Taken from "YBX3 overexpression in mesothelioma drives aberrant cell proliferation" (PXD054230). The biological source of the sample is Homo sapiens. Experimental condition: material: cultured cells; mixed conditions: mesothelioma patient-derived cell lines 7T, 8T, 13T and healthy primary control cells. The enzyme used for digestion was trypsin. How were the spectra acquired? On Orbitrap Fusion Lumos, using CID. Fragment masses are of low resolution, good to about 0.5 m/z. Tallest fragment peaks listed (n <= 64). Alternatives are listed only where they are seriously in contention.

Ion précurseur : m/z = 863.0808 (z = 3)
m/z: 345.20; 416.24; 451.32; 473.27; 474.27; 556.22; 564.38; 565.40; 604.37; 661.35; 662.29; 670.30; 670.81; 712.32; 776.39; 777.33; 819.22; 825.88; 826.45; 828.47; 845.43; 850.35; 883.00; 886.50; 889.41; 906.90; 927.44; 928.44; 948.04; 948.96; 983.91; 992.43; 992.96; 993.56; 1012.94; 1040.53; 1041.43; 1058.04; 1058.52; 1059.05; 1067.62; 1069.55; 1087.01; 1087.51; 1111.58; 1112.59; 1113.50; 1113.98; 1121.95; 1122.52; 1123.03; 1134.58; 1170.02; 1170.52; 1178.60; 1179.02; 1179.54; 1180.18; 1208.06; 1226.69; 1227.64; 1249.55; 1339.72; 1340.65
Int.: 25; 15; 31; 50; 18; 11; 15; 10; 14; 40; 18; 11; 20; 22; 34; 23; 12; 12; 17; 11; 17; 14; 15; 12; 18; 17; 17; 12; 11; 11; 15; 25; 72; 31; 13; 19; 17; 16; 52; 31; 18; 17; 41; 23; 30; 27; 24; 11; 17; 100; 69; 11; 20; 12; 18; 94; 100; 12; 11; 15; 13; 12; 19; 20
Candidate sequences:
1. (tmtpro)-EMFSQLADLDDELDGMGAIGR	almost certain
Mods: a TMTpro tag on the N-terminus | Molecular formula: C103[13C]7H176N26[15N]2O39S2 | Monoisotopic mass: 2586.2266 Da | Precursor error: -2.3 ppm | Source protein: Microtubule-actin cross-linking factor 1, isoforms 1/2/3/4/5 (MACF1, Q9UPN3) | Residues: 5135-5155 | Protein's organism: Homo sapiens | Neutral mass: 2586.221 Da
Fragment annotation: 1179.02 b19(2+) | 992.96 b15(2+) | 473.27 y5 | 661.35 y7 | 776.39 y8 | 1111.58 b7 | 345.20 y3 | 712.32 b3 | 1040.53 b6 | 1339.72 b9 | 474.27 y5 isotope | 889.41 y9 | 662.29 y7 isotope | 927.44 b5 | 906.90 b13(2+) | 1121.95 b18(2+) | 1058.04 b16(2+) | 416.24 y4 | 1226.69 b8 | 850.35 b12(2+) | 604.37 y6 | 1227.64 b8 isotope | 928.44 b5 isotope